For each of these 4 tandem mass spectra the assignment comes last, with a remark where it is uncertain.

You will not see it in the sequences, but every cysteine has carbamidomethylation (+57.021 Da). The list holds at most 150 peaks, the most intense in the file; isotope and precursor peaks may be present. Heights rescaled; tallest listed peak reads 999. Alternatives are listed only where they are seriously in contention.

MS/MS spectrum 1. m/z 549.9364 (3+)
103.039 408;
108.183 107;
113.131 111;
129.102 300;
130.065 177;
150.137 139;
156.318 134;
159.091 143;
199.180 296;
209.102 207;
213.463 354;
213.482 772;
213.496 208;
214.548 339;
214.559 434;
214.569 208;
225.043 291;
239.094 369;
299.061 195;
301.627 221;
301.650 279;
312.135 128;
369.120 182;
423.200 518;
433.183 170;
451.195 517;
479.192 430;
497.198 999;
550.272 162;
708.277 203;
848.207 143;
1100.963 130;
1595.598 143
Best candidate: no confident match

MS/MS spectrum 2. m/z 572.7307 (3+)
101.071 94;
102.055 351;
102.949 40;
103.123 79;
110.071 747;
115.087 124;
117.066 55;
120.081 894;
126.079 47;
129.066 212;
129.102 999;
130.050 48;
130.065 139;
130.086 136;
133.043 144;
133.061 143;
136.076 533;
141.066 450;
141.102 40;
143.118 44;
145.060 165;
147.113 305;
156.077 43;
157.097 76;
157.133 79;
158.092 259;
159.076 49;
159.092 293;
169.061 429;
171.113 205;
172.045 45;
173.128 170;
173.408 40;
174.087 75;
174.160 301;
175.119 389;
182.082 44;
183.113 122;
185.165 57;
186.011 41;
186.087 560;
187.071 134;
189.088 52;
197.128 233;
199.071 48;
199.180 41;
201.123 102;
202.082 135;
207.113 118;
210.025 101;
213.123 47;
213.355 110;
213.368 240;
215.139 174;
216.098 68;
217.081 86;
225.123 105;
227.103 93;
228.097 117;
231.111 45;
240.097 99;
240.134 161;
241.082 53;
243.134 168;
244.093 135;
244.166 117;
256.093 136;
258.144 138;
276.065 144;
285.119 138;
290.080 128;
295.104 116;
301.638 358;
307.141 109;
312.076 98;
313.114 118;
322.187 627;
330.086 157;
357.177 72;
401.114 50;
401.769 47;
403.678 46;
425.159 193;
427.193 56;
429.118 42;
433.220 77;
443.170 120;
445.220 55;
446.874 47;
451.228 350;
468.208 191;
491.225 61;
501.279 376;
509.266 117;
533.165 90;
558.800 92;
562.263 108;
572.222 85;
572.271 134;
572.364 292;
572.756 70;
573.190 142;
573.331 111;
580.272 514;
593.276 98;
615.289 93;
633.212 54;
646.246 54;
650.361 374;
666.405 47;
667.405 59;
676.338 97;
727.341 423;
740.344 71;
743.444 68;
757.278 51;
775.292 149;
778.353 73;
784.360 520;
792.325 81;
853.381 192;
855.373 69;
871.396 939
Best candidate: none found

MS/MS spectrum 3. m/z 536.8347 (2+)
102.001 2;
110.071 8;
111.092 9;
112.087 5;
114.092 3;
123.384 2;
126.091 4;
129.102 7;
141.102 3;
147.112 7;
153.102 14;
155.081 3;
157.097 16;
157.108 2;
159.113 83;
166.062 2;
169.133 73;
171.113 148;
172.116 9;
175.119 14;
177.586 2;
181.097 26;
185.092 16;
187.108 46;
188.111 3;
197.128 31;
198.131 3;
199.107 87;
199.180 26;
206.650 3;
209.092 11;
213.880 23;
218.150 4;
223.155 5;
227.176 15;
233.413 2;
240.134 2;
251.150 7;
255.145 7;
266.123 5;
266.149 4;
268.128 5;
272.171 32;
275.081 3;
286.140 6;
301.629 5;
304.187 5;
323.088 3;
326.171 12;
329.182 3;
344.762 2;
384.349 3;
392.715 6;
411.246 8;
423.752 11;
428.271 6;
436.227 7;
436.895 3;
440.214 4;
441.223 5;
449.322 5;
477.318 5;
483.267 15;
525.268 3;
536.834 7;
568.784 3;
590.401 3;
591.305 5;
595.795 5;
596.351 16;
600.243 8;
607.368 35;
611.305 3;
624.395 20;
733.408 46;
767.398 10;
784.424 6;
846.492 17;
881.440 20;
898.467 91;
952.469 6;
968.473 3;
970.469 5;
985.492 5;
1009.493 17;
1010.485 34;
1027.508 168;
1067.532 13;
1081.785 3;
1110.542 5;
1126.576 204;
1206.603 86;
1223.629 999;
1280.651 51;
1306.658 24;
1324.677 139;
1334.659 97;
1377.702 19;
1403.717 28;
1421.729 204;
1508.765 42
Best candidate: LLLHLHQAK
Chance of being right: 0.90
Could also be: none found
Modifications: none
Formula: C50H85N15O11
Peak identities: 147.112 (y1), 218.150 (y2), 483.267 (y4), 596.351 (y5), 733.408 (y6), 846.492 (y7), 423.752 (y7++), 227.176 (b2), 477.318 (b4), 590.401 (b5), 129.102 (y1-H2O), 329.182 (y3-NH3), 199.180 (a2), 449.322 (a4), 536.834 (parent++), 110.071 (H immonium)

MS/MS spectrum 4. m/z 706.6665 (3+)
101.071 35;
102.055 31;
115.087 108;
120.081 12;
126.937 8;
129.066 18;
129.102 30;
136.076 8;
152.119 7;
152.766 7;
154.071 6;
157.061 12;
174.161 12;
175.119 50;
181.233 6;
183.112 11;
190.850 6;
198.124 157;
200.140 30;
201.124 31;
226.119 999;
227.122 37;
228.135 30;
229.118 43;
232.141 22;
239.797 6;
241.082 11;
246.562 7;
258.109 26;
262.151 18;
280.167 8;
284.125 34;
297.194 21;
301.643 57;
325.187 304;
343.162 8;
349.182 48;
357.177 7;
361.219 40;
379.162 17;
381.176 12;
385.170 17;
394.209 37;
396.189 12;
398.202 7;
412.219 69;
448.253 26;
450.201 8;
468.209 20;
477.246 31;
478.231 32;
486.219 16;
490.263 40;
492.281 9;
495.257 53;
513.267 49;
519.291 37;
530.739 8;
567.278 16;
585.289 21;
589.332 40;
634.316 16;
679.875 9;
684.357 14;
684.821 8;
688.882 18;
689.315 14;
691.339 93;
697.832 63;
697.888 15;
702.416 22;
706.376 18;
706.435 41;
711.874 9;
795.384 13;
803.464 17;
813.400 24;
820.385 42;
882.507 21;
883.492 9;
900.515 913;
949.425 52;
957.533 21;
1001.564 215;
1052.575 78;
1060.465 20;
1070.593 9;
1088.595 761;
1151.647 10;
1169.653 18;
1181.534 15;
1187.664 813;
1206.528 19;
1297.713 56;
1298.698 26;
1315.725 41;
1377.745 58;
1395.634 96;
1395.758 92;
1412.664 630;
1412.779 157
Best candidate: VEPGETTVVEQEEGDAVSSR
Chance of being right: 0.90
Could also be: none found
Modifications: none
Formula: C86H140N24O38
Source protein: F5/8 type C domain-containing protein (aebp1.L, A0A974HU55)
Peak identities: 175.119 (y1), 262.151 (y2), 349.182 (y3), 448.253 (y4), 519.291 (y5), 634.316 (y6), 691.339 (y7), 820.385 (y8), 949.425 (y9), 1206.528 (y11), 229.118 (b2), 813.400 (b8), 1060.465 (y10-NH3), 795.384 (b8-H2O), 201.124 (a2), 101.071 (Q immonium), 102.055 (E immonium)

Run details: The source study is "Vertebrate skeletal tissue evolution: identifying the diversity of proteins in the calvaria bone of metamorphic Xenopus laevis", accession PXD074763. The sample was taken from Xenopus laevis. Proteins were subjected to digestion with trypsin. The data come from Q Exactive HF-X. Multiply charged fragments may be listed at their singly charged m/z, since the data were charge-deconvoluted.